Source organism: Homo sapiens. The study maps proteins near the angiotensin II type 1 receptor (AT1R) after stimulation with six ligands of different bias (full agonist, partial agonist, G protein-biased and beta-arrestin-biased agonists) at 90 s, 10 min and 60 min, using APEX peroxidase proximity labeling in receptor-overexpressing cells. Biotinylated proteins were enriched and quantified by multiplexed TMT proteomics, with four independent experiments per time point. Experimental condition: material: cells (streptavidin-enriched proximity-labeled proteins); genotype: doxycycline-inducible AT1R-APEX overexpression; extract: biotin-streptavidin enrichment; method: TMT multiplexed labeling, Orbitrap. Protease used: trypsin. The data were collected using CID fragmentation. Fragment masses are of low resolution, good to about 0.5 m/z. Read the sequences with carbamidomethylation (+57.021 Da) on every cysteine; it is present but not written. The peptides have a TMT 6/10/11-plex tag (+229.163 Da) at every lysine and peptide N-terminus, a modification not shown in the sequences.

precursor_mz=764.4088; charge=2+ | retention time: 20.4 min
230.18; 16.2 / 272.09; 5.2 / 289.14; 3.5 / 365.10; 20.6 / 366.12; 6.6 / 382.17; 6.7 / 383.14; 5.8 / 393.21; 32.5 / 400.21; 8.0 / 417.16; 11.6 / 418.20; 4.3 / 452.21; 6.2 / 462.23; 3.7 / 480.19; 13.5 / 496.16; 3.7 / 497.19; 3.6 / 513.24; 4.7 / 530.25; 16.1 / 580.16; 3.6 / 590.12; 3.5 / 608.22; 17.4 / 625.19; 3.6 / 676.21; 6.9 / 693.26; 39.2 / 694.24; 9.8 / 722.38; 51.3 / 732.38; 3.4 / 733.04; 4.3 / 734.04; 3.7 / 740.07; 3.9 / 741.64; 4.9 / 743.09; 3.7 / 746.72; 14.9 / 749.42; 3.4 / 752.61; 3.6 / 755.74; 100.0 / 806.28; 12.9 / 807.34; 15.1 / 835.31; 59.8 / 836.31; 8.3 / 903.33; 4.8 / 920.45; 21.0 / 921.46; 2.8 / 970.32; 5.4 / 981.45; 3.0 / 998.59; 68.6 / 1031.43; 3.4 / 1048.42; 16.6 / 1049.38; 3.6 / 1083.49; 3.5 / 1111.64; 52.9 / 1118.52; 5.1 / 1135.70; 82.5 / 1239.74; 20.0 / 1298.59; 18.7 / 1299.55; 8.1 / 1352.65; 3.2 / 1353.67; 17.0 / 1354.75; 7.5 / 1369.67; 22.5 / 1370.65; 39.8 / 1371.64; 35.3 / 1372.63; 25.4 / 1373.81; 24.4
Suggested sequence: YSQNIYIQNR
P(correct): 0.99
Alternative assignments: none
Formula: C65[13C]4H107N18[15N]O20
Theoretical neutral mass: 1526.8044 Da
Matched intensity: 73%
Protein's organism: Homo sapiens
Order not fixed by the main ion series: none
Identified fragments: y2-NH3 (272.09); y2 (289.14); a1 (365.10); b1 (393.21); y3-NH3 (400.21); y3 (417.16); y3 isotope (418.20); a2 (452.21); b2-H2O (462.23); b2 (480.19); y4-NH3 (513.24); y4 (530.25); a3 (580.16); b3-H2O (590.12); b3 (608.22); y5-NH3 (676.21); y5 (693.26); b4 (722.38); parent-H2O++ (755.74); y6 (806.28); a5 (807.34); b5 (835.31); b5 isotope (836.31); y7-NH3 (903.33); y7 (920.45); y7 isotope (921.46); b6-NH3 (981.45); b6 (998.59); y8-NH3 (1031.43); y8 (1048.42); y8 isotope (1049.38); a7 (1083.49); b7 (1111.64); y9-NH3 (1118.52); y9 (1135.70); b8 (1239.74); b9 (1353.67); b9 isotope (1354.75)